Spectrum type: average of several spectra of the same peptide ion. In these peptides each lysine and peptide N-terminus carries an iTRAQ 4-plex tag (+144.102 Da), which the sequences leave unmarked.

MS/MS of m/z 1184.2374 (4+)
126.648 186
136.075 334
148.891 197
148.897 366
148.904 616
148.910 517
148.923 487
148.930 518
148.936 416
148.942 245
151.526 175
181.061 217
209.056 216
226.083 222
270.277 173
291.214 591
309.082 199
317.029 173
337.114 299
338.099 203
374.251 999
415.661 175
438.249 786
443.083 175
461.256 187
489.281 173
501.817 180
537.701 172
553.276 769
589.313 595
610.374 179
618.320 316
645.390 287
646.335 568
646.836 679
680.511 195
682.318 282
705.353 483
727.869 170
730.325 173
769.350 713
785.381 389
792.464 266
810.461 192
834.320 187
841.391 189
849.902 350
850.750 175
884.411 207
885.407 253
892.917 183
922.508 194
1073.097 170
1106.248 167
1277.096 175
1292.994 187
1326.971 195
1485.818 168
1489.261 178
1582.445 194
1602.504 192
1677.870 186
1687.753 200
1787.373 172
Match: NNKFEQQNYDESYM(+15.99)DDDYEQNEEFNDNNQSEDM(+15.99)K
Estimated probability: 0.90
Mods: oxidation on M14 and oxidation on M33
Molecular formula: C187[13C]9H281N50[15N]3O80S2
Explained intensity: 48%
Order taken from the database: N1-K3, S12-Q29
Ions assigned:
126.648 186 unknown
136.075 334 immonium Y
148.891 197 unknown
148.897 366 unknown
148.904 616 unknown
148.910 517 unknown
148.923 487 unknown
148.930 518 unknown
148.936 416 unknown
148.942 245 unknown
151.526 175 unknown
181.061 217 unknown
209.056 216 unknown
226.083 222 unknown
270.277 173 unknown
291.214 591 y1+
309.082 199 unknown
317.029 173 unknown
337.114 299 unknown
338.099 203 unknown
374.251 999 y2-CH4SO+
415.661 175 unknown
438.249 786 y2+
443.083 175 unknown
461.256 187 b5++
489.281 173 y3-CH4SO+
501.817 180 unknown
537.701 172 unknown
553.276 769 y3+
589.313 595 b7++
610.374 179 unknown
618.320 316 y4-CH4SO+
645.390 287 b3+
646.335 568 b8++
646.836 679 b8++ isotope
680.511 195 unknown
682.318 282 y4+
705.353 483 y5-CH4SO+
727.869 170 b9++
730.325 173 unknown
769.350 713 y5+
785.381 389 b10++
792.464 266 b4+
810.461 192 unknown
834.320 187 unknown
841.391 189 b11-NH3++
849.902 350 b11++
850.750 175 unknown
884.411 207 b12-H2O++
885.407 253 unknown
892.917 183 unknown
922.508 194 unknown
1073.097 170 unknown
1106.248 167 unknown
1277.096 175 unknown
1292.994 187 unknown
1326.971 195 unknown
1485.818 168 unknown
1489.261 178 unknown
1582.445 194 unknown
1602.504 192 unknown
1677.870 186 unknown
1687.753 200 unknown
1787.373 172 unknown

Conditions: Species of origin: Plasmodium falciparum. Fragmentation by HCD.